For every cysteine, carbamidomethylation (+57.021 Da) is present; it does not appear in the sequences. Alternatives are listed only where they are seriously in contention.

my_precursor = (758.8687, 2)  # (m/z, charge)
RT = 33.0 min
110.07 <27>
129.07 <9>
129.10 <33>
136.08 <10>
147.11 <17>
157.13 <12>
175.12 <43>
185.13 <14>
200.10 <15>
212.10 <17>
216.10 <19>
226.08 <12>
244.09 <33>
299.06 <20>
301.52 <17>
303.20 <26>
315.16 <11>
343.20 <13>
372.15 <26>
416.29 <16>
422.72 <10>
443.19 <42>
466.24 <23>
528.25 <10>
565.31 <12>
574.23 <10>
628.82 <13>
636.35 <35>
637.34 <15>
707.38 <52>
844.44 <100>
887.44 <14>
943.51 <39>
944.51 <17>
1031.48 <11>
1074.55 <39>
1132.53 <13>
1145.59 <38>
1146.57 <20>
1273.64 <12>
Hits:
* NEQAMVHAAVGYAR (0.99)
PTMs: none
Chemical formula: C64H101N21O20S
Calculated mass: 1515.7252 Da
Intensity explained: 68%
Bond coverage: 10 of 13
Order taken from the database: N1-E2, G11-A13
Fragment ions: y1 +R 175.12, y4 +GYA 466.24, y5 +V 565.31, y6 +A 636.35, y7 +A 707.38, y8 +H 844.44, y8^2 422.72, y9 +V 943.51, y10 +M 1074.55, y11 +A 1145.59, y12 +Q 1273.64, y12^2 637.34, b2 +NE 244.09, b3 +Q 372.15, b4 +A 443.19, b5 +M 574.23, y12-NH3^2 628.82, b2-H2O 226.08, a2 216.10, int. QA 200.10, immonium H 110.07, immonium Y 136.08

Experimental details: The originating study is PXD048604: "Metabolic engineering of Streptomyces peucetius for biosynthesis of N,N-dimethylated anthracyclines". The specimen is from Streptomyces peucetius subsp. caesius. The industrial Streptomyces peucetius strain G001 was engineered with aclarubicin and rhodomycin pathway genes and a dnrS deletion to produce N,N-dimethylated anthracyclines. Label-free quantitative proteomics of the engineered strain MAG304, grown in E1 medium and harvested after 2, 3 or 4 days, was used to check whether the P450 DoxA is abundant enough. Proteins were subjected to digestion with trypsin. Spectra from Q Exactive HF, fragmentation method HCD.